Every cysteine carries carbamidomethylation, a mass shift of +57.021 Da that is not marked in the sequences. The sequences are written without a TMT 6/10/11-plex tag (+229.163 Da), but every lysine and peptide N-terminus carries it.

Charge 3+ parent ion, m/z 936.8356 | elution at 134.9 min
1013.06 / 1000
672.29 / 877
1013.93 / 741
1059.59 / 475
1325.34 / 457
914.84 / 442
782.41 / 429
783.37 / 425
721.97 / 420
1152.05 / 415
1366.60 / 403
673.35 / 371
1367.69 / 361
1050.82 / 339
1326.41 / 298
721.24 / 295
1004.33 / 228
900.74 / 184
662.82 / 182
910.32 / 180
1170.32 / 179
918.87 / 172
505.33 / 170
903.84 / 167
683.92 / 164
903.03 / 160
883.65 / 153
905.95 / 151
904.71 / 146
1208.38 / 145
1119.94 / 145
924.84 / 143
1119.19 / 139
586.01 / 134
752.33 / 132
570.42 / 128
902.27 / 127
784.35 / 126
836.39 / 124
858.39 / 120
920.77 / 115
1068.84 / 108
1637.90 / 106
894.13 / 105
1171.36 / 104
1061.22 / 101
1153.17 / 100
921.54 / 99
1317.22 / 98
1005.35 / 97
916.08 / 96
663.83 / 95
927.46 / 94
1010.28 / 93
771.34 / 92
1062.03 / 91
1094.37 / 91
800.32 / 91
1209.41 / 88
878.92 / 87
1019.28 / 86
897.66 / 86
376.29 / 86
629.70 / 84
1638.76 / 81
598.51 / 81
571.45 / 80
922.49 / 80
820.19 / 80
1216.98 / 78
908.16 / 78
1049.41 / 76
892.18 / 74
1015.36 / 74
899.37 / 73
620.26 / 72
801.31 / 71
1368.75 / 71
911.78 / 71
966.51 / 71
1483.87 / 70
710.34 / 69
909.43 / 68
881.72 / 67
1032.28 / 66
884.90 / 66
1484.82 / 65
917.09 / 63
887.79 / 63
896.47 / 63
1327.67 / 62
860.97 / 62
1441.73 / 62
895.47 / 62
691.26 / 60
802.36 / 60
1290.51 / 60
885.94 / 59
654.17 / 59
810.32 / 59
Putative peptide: VIAVN[+0.9840]DYGFGTPSSPSQSVPAQK (confidence 45%); VIAVNDYGFGTPSSPSQ[+0.9840]SVPAQK (confidence 20%); VIAVNDYGFGTPSSPSQSVPAQK via the M+1 peak (confidence 15%); something else (confidence 20%)
Peaks accounted for for the first candidate: 376.29 = y1, 586.01 = y9^2, 672.29 = y4, 673.35 = y4 isotope, 710.34 = b5-17, 721.24 = y12^2, 771.34 = y5, 800.32 = y14^2, 858.39 = y6, 902.27 = y16^2, 911.78 = b16^2, 1019.28 = b18^2, 1068.84 = b19^2, 1170.32 = y9, 1171.36 = y9 isotope, 1216.98 = b22^2, 1327.67 = y11-17, 1441.73 = y12

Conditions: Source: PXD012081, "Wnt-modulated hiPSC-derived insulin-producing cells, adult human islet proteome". The biological material was derived from Homo sapiens. Recorded for this sample: run type: fraction series; material: hiPSC-derived pancreatic endocrine cells and adult pancreatic islets (mixed in TMT pool); extract: basic pH reversed-phase peptide fraction. Cleavage enzyme: trypsin. Fragmentation by CID; spectra measured on Orbitrap Fusion. Expect fragment mass errors of up to 0.5 m/z.